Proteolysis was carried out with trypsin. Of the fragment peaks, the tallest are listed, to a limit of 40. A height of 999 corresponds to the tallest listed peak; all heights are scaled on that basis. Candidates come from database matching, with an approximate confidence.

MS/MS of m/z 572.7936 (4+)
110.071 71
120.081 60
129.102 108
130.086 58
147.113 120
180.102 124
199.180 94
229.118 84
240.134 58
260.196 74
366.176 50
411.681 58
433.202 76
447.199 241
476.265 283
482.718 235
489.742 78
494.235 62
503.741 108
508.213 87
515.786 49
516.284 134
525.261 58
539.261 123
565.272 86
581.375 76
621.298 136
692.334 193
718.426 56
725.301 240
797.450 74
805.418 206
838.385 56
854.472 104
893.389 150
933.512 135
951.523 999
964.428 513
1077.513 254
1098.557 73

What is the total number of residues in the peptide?
22 residues long.

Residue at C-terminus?
Residue: lysine (K).

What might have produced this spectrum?
IN(+0.98)AVAHAC(+57.02)PAALM(+15.99)PGSEHLALK
Certainty: high, 98%

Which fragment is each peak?
110.071 -> Imm-H, 129.102 -> y1-H2O, 130.086 -> y1-NH3, 147.113 -> y1, 229.118 -> b2, 240.134 -> internal-PAA, 260.196 -> y2, 476.265 -> y9++, 503.741 -> b10++, 508.213 -> internal-PGSEH, 539.261 -> b11++, 581.375 -> y5, 621.298 -> internal-PGSEHL, 797.450 -> y7, 838.385 -> b8, 854.472 -> y8, 933.512 -> y9-H2O, 951.523 -> y9, 1077.513 -> b11, 1098.557 -> y10

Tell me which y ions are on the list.
y1, y2, y5, y7, y8, y9 and y10.